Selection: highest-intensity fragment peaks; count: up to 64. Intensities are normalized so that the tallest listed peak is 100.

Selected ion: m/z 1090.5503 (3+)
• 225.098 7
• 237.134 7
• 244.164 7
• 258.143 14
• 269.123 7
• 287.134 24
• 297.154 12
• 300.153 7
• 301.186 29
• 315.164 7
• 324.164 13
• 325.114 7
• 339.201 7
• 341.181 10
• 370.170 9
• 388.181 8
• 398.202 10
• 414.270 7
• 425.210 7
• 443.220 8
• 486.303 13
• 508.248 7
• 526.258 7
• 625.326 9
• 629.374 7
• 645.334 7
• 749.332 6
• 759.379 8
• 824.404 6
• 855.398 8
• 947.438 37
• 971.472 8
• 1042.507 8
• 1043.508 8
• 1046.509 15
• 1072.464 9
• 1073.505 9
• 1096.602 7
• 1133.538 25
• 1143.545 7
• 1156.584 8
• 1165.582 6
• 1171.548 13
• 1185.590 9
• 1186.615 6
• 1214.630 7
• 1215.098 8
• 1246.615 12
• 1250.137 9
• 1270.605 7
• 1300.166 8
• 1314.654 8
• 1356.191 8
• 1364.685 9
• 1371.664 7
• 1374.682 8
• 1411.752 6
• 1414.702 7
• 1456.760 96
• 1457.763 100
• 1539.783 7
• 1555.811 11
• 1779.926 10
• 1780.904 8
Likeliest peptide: GVTGQTVEAFWNSISHVPLLSVGMNC[+57.0215]ALGPK
Conf.: 0.99
Alternative assignments: nothing close
Error: -2.5 ppm
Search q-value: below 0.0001
Organism: Nitrospira moscoviensis
Order not shown by the fragments: G1-T3, T6-I14, S15-H16, P18-L19, G23-M24, C26-A27, P30-K31
Fragment matches: y2 (244.164) | y3 (301.186) | y4 (414.270) | y6 (645.334) | y7 (759.379) | y9 (947.438) | y10 (1046.509) | y11 (1133.538) | y12 (1246.615) | y14 (1456.760) | y15 (1555.811) | y17 (1779.926) | b3 (258.143) | b4 (315.164) | b5 (443.220) | b4-18 (297.154) | b5-18 (425.210) | b6-18 (526.258) | b7-18 (625.326) | SH internal (225.098) | HV internal (237.134) | TGQ-18 internal (269.123) | TGQ internal (287.134) | VEA internal (300.153) | SHV internal (324.164) | ALGP internal (339.201) | TGQT internal (388.181) | y14 M+1 (1457.763)

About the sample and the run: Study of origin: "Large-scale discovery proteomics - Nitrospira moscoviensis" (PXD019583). Species: Nitrospira moscoviensis. Recorded for this sample: run type: fraction series; strain: M-1; genome: NZ_CP011801.1; material: cells; medium: NOB mineral salts medium with nitrite; setting: membrane bioreactor, steady state; extract: soluble protein fraction, high pH reversed-phase fractionated; fraction: high pH fraction 8. Proteolysis: trypsin. Instrument = Q Exactive.